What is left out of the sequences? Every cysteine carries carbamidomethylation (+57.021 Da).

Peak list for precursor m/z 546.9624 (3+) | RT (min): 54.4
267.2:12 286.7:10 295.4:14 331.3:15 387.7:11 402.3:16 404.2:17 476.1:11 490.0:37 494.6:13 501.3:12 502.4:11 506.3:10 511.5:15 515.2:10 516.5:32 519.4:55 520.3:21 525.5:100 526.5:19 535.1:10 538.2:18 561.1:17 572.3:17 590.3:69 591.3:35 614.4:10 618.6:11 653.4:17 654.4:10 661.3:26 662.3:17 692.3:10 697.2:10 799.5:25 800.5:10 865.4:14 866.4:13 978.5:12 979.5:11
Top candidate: KLYTFPDLAADTQR
Chance of being right: 99%
Monoisotopic mass: 1637.8413 Da | Precursor mass error: +14.7 ppm | Explained intensity: 64% | Bonds covered: 7 of 13 | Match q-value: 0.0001 | Neutral mass: 1637.865 Da
Peak assignments:
mz,ion
404.2,y3
519.4,y4
590.3,y5
661.3,y6
331.3,y6++
387.7,y7++
506.3,b4
653.4,b5
865.4,b7
978.5,b8
490.0,b8++
525.5,b9++
561.1,b10++
618.6,b11++
572.3,y5-H2O
516.5,b9-H2O++
520.3,y4 iso1
591.3,y5 iso1

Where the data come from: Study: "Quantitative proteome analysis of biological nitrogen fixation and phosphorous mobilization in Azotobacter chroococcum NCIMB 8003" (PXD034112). Experimental condition: organism: Azotobacter chroococcum; strain: NCIMB 8003; material: cells. The protease used was trypsin. MS/MS on Orbitrap Fusion, fragmentation by CID. Fragments were measured at unit resolution, so match them within 0.5 m/z.